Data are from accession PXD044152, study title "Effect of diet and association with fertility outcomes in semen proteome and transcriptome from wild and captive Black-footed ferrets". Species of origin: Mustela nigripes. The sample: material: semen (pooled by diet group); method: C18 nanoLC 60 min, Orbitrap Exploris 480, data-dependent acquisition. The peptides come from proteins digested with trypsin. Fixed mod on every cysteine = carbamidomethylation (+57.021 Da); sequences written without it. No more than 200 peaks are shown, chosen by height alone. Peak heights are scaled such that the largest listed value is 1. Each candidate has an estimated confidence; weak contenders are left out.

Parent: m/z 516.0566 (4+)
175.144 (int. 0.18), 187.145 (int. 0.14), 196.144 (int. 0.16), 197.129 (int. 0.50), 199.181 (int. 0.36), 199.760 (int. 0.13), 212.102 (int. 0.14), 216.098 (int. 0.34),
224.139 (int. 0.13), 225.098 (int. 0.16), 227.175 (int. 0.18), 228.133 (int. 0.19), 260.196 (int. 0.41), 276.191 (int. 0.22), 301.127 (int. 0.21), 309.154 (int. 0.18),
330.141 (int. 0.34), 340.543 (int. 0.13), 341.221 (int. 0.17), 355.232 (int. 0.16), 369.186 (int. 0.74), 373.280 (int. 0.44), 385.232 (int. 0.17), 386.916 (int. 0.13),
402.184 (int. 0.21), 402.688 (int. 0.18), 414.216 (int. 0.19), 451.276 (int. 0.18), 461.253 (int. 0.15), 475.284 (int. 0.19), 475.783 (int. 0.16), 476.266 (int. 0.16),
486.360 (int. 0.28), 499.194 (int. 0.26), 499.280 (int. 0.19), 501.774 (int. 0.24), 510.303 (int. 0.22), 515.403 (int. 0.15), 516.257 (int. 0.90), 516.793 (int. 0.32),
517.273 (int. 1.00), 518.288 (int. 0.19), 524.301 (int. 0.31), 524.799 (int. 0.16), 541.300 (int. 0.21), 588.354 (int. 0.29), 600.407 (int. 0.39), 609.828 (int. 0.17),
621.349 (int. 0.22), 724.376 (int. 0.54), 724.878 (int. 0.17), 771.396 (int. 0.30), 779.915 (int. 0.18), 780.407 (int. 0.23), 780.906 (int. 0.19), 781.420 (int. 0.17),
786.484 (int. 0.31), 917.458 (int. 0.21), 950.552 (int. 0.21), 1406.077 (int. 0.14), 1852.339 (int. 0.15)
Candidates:
  QLLLHSKFPPNWNILIK | highly likely, 90%
Modifications: none | Chemical formula: C100H157N25O22 | Calculated monoisotopic mass: 2060.1935 Da | Precursor error: +1.8 ppm | Bonds covered: 7 of 16 | Neutral mass: 2060.197 Da | Order taken from the database: Q1-L3, L4-K7, F8-N11, I16-K17
Marked peaks:
260.196	y2+
373.280	y3+
187.145	y3++
486.360	y4+
600.407	y5+
786.484	y6+
621.349	y10++
355.232	b3+
385.232	y6-NH3++
224.139	b2-H2O+
588.354	b5-NH3+
950.552	b8-NH3+
475.284	b8-H2O++
524.301	b9-NH3++
779.915	b13-NH3++
309.154	internal PPN
475.783	b8-H2O++ isotope
524.799	b9-NH3++ isotope